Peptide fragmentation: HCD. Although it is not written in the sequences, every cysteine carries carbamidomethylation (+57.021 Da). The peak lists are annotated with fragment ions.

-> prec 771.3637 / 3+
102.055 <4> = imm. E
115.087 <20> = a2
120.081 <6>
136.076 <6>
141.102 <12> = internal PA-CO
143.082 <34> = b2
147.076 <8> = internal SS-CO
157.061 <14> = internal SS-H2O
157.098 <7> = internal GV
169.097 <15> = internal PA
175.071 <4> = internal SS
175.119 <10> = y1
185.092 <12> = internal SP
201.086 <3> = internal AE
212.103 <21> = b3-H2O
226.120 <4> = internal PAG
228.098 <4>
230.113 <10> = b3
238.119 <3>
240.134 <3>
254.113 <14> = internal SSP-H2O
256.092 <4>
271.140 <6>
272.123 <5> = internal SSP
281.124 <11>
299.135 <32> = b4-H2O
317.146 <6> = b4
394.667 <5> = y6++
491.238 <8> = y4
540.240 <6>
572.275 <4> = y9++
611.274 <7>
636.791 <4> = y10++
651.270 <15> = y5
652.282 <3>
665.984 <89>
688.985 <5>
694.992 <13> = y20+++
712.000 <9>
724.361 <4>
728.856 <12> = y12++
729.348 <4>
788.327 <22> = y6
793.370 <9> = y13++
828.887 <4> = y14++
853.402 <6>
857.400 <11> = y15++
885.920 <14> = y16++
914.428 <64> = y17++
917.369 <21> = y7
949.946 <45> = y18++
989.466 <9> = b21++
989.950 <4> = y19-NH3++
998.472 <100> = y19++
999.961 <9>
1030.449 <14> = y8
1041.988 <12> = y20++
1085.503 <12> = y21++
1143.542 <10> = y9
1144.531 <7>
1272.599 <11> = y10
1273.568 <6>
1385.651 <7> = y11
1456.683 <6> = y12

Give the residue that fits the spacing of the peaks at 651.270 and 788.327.
The gap equals 137.057 and corresponds to histidine (H), which has a residue mass of 137.059.

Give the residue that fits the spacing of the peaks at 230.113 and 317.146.
Measured gap 87.033 versus residue mass 87.032: a match to serine (S).

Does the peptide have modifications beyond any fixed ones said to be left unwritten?
Nope.

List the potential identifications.
AASSPAGGGAEALELLEHCGVCR
How sure: almost certain